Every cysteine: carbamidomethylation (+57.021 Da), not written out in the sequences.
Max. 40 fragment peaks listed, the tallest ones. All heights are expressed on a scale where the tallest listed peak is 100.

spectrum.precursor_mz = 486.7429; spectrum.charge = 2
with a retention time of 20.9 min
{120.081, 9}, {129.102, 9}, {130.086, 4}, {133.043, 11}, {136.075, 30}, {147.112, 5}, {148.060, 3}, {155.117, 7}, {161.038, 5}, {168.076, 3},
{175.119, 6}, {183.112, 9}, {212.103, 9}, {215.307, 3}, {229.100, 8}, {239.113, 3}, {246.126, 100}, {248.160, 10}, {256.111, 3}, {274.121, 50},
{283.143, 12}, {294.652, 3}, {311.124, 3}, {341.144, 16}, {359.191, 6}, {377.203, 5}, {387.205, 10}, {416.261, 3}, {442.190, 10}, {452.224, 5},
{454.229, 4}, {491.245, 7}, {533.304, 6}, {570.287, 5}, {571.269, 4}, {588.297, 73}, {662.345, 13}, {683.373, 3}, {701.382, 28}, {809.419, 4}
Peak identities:
mz,ion
175.119,y1 +R
533.304,y5
662.345,y6 +E
809.419,y7 +F
283.143,a2
120.081,imm. F
136.075,imm. Y
Candidate peptides:
1) YFETAVSR, 80%
2) another sequence or form, 20%
Observed mass: 971.471 Da

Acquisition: The sample was prepared from Mus musculus. Sample details: material: prostate tissue small extracellular vesicles; extract: ultracentrifugation with iodixanol density cushion. Enzymatic digestion was performed using trypsin. MS2 spectra: HCD, acquired on Q Exactive HF.